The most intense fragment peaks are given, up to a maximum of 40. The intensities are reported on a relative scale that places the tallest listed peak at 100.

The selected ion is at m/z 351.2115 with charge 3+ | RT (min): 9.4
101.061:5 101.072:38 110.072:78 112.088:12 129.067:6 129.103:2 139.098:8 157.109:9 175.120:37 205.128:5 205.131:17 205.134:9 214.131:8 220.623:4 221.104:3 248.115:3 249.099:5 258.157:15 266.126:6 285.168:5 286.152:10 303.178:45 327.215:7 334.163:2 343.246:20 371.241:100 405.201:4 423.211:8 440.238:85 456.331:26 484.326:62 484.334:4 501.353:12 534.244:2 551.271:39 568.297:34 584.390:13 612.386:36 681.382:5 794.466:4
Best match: RTLLQHQR
Assignment confidence: firm, 99%
Other contenders: none found
Mass error: +7.6 ppm
Bonds covered: 6 of 7
Protein's organism: Homo sapiens
Observed mass: 1050.613 Da
Annotation: 101.07 imm Q | 110.07 imm H | 112.09 imm R-NH3 | 157.11 y1-H2O | 175.12 y1 | 220.62 y3++ | 258.16 b2 | 266.13 int(QH) | 285.17 y2-H2O | 286.15 y2-NH3 | 303.18 y2 | 343.25 a3 | 371.24 b3 | 423.21 y3-NH3 | 440.24 y3 | 456.33 a4 | 484.33 b4 | 551.27 y4-NH3 | 568.30 y4 | 584.39 a5 | 612.39 b5 | 681.38 y5 | 794.47 y6

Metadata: This sample is of Homo sapiens origin. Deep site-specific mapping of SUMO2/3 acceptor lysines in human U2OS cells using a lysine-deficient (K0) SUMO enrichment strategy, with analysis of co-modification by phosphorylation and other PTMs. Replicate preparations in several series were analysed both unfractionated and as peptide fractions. Sample conditions: strain: U2OS; material: cells; method: Q Exactive HF; fraction: F5. enzyme=trypsin. Fragmentation type: HCD.